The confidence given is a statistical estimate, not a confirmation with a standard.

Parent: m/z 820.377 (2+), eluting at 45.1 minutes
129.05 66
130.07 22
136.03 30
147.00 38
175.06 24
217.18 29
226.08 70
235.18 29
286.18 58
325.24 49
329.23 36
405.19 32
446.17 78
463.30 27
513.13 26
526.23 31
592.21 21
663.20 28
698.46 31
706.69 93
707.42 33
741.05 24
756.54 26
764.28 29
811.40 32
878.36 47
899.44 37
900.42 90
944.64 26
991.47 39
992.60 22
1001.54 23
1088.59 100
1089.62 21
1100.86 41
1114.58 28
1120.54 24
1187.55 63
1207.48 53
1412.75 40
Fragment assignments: 147.00 y1 +K, 463.30 y4 +SND, 592.21 y5 +E, 663.20 y6 +A, 764.28 y7 +T, 878.36 y8 +N, 991.47 y9 +L, 1120.54 y10 +E, 1207.48 y11 +S, 286.18 b3 +LGD, 129.05 y1-H2O, 446.17 y4-NH3, 405.19 a4, 811.40 precursor-H2O++, 992.60 y9 13C
ID: LGDFSELNTAESNDK (firm, 99%)
Modified residues: none; Formula: C68H106N18O29; Explained intensity: 37%; Cleavages seen: 10 of 14; Precursor neutral mass: 1638.739 Da; Order not shown by the fragments: L1-D3, S12-D14

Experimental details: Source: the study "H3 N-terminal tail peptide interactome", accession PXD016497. The sample was sourced from Xenopus laevis. Sample conditions: material: egg extract; extract: biotinylated H3.3 N-terminal tail peptide pull-down, streptavidin beads. Cleavage enzyme: trypsin. Instrument: Orbitrap Fusion; fragmentation: HCD. Fragments were measured at unit resolution, so match them within 0.5 m/z.